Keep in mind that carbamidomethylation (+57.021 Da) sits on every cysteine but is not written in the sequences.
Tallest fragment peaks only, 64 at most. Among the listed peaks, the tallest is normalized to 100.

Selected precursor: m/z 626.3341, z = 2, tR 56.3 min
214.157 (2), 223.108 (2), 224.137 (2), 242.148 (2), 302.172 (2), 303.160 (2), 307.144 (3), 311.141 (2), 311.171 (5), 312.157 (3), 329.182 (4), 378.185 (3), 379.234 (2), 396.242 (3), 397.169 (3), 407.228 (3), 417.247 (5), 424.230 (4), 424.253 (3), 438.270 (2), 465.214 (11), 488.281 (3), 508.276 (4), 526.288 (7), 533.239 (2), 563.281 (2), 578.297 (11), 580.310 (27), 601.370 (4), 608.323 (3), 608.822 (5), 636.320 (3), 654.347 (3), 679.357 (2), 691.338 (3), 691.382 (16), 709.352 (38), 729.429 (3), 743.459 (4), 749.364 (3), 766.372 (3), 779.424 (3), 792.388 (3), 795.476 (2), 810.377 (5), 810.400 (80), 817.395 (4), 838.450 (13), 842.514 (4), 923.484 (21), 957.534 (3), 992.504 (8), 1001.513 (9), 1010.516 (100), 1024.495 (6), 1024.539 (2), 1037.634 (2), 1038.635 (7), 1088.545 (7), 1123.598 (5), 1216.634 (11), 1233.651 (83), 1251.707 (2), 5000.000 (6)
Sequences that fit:
1. QISLTEYIER	99%
Molecular formula: C55H90N14O19
Calculated monoisotopic mass: 1250.6507 Da
Intensity explained: 55%
Backbone bonds with an ion: 7 of 9
Observed mass: 1250.654 Da
Order taken from the database: I8-R10
Peak assignments: 214.157 [a(2)+]; 224.137 [b(2)-H2O+]; 242.148 [b(2)+]; 302.172 [internal-SLT]; 311.171 [b(3)-H2O+]; 312.157 [b(3)-NH3+]; 329.182 [b(3)+]; 417.247 [y(3)+]; 424.253 [b(4)-H2O+]; 526.288 [b(5)-NH3+]; 563.281 [y(4)-NH3+]; 580.310 [y(4)+]; 654.347 [b(6)-H2O+]; 691.338 [y(5)-H2O+]; 709.352 [y(5)+]; 792.388 [y(6)-H2O+]; 810.400 [y(6)+]; 923.484 [y(7)+]; 992.504 [y(8)-H2O+]; 1010.516 [y(8)+]; 1123.598 [y(9)+]

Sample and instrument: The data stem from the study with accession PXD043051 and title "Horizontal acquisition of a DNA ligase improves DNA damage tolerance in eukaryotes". Sample origin: Adineta vaga. Experimental condition: material: whole animal soluble protein extract. Protein cleavage by trypsin. MS used: timsTOF Pro.